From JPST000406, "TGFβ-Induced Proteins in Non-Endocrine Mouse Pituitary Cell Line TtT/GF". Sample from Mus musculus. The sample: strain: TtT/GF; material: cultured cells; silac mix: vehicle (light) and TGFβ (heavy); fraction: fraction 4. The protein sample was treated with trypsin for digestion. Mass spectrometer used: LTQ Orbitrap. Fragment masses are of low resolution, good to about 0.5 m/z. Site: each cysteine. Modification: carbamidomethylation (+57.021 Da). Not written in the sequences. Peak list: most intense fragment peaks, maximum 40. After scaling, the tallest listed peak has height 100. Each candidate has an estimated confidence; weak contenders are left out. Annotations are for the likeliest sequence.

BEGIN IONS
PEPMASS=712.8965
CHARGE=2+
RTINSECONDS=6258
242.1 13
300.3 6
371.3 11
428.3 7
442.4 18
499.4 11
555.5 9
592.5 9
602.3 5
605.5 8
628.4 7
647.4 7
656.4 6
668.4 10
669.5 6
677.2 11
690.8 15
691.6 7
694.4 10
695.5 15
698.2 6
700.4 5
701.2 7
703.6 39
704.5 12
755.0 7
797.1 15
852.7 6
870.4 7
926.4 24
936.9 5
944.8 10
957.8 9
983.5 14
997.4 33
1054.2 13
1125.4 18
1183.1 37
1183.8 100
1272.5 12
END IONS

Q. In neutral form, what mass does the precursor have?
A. Evaluating 2 × (m/z − 1.00728) gives 1423.778 Da.

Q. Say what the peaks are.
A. [(300.3, "y2 +FK[Label:13C(6)]"), (371.3, "y3 +A"), (442.4, "y4 +A"), (555.5, "y5 +I"), (668.4, "y6 +L"), (926.4, "y8 +EE"), (997.4, "y9 +A"), (1183.8, "y10 +W"), (592.5, "y10^2"), (656.4, "y11^2 +Q"), (242.1, "b2 +IQ"), (428.3, "b3 +W"), (628.4, "b5 +AE"), (870.4, "b7 +EL"), (983.5, "b8 +I"), (1125.4, "b10 +AA"), (1272.5, "b11 +F"), (647.4, "y11-18^2"), (499.4, "b4 or y9^2"), (703.6, "p-18^2")]

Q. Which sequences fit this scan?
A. IQWAEELIAAFK[Label:13C(6)], 99%